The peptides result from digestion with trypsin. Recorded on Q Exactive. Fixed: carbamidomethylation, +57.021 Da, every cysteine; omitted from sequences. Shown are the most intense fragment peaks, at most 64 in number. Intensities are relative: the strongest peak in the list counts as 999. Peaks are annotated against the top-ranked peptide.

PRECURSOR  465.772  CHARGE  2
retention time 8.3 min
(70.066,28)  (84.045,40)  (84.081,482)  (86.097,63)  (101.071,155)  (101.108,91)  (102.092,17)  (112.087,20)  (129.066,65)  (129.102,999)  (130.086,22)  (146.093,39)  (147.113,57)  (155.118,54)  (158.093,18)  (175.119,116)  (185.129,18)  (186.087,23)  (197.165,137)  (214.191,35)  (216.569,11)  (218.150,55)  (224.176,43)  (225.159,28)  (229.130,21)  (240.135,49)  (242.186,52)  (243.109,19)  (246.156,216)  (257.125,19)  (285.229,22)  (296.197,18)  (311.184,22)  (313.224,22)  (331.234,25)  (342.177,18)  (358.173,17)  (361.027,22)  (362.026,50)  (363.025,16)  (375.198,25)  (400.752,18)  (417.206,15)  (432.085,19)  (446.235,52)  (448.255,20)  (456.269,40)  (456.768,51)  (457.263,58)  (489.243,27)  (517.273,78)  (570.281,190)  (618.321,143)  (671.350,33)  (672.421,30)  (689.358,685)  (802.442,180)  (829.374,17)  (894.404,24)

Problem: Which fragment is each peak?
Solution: 84.045: immonium E-H2O; 84.081: immonium K-NH3; 86.097: immonium L/I; 101.108: a1; 112.087: immonium R-NH3; 158.093: y1-NH3; 175.119: y1; 214.191: a2; 224.176: b2-H2O; 225.159: b2-NH3; 242.186: b2; 285.229: a3; 296.197: b3-NH3; 313.224: b3; 358.173: y3-NH3; 375.198: y3; 446.235: y4; 456.768: parent-H2O 2+; 457.263: parent-NH3 2+; 517.273: y5; 618.321: y6; 671.350: y7-H2O; 689.358: y7; 802.442: y8

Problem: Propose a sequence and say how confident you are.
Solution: {"KIATAAAER": 0.95}

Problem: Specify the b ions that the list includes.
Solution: b2 and b3.

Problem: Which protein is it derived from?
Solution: R3H domain-containing protein (FRAAL6880, Q0RAN8), residues 128 to 136.

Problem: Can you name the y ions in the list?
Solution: y1, y3, y4, y5, y6, y7 and y8.

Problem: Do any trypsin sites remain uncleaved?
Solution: Yes, 1; the enzyme did not cut after K1.